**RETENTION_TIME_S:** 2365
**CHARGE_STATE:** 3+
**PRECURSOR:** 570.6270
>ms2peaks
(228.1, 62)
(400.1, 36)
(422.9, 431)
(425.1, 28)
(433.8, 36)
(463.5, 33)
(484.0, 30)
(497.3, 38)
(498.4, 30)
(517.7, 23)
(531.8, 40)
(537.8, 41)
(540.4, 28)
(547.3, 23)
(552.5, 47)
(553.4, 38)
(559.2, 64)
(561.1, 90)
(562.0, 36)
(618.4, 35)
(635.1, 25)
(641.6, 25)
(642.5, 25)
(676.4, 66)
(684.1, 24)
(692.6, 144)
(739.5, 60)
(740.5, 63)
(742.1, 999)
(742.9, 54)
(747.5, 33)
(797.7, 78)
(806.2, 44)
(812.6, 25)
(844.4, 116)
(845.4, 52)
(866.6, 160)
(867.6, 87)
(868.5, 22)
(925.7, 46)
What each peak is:
- y(6), 747.5
- y(7) +P, 844.4
- y(7)++, 422.9
- y(12)++, 635.1
- y(13)++ +D, 692.6
- y(14)++ +V, 742.1
- y(15)++ +Q, 806.2
- b(2) +VQ, 228.1
- b(9), 866.6
- b(9)++, 433.8
- y(7) iso1, 845.4
- b(9) iso1, 867.6
Ranking:
  VQVDKPAGAPAWMPDK [90%]
Modifications: none | Elemental formula: C77H120N20O22S | Calculated mass: 1708.8607 Da | Error: -0.9 ppm | Matched intensity: 66%

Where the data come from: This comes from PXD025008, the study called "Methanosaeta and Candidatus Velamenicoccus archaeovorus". Metaproteomics of a methanogenic limonene-degrading enrichment culture containing Methanosaeta and the Omnitrophica (OP3) epibiont Candidatus Velamenicoccus archaeovorus, to study its predatory metabolism. Two replicate cultures were split by differential centrifugation into three cell fractions (10kS cells, 100S aggregates, 100S cells), each separated by SDS-PAGE into 10 gel slices. Conditions of this sample: run type: fraction series; organism: Methanosaeta and Candidatus Velamenicoccus archaeovorus (enrichment culture); material: cells; medium: methanogenic medium with limonene as carbon source; fraction: gel slice 10. Proteins were digested with trypsin. Spectra from LTQ Orbitrap Velos, fragmentation method CID. Fragments were measured at unit resolution, so match them within 0.5 m/z.